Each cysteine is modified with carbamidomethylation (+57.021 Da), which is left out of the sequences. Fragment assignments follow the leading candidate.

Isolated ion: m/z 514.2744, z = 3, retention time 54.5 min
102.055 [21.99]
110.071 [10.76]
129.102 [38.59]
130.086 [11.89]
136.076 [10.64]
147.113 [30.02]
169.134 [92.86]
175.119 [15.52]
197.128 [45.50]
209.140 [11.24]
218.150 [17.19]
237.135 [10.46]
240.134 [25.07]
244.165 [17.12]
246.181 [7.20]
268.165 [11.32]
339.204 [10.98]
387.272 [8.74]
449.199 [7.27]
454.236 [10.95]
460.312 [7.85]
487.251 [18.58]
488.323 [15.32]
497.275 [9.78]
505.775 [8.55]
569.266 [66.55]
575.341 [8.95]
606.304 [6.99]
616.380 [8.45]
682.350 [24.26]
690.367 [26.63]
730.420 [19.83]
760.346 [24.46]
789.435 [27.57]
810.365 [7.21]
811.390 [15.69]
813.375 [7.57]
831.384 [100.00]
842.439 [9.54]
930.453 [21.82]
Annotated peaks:
175.119,y(1)
387.272,y(3)
488.323,y(4)
616.380,y(5)
730.420,y(6)
454.236,b(4)
569.266,b(5)
682.350,b(6)
811.390,b(7)
842.439,y(7)-17
102.055,imm E
Leading candidate: REPADIENQTVIR
Certainty: 99%
Runners-up: none found
PTMs: none | Elemental formula: C64H109N21O23 | Theoretical neutral mass: 1539.8005 Da | Mass error: +0.6 ppm | Explained intensity: 25% | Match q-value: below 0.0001 | Taxon: Rhizobium johnstonii | Neutral mass: 1539.801 Da | Order not fixed by the main ion series: R1-A4, V11-I12

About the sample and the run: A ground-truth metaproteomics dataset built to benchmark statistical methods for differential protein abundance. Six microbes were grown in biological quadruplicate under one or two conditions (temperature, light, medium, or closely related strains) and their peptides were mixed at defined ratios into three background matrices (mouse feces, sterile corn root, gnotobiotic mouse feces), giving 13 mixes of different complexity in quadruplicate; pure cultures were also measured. The proteins had been digested by trypsin. MS2 spectra: HCD, acquired on Orbitrap Exploris 480.